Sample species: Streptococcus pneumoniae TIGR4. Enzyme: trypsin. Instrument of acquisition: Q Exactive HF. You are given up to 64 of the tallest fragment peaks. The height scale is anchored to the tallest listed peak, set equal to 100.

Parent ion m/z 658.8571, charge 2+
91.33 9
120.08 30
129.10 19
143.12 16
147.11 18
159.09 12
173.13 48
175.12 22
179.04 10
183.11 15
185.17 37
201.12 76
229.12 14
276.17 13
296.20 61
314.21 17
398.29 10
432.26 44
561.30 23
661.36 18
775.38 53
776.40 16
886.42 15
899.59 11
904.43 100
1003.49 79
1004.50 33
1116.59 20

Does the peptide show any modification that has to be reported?
Modifications to report: none.

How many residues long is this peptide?
12 residues in total.

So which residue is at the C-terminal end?
The residue is arginine (R).

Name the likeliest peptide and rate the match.
ISIVEDVEGVTR (0.99)

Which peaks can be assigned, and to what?
173.13 -> a2, 175.12 -> y1, 183.11 -> b2-H2O, 201.12 -> b2, 229.12 -> internal-VE, 276.17 -> y2, 296.20 -> b3-H2O, 314.21 -> b3, 432.26 -> y4, 561.30 -> y5, 775.38 -> y7, 886.42 -> y8-H2O, 904.43 -> y8, 1003.49 -> y9, 1116.59 -> y10

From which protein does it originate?
GTPase Der (der, P64062), residues 28 to 39.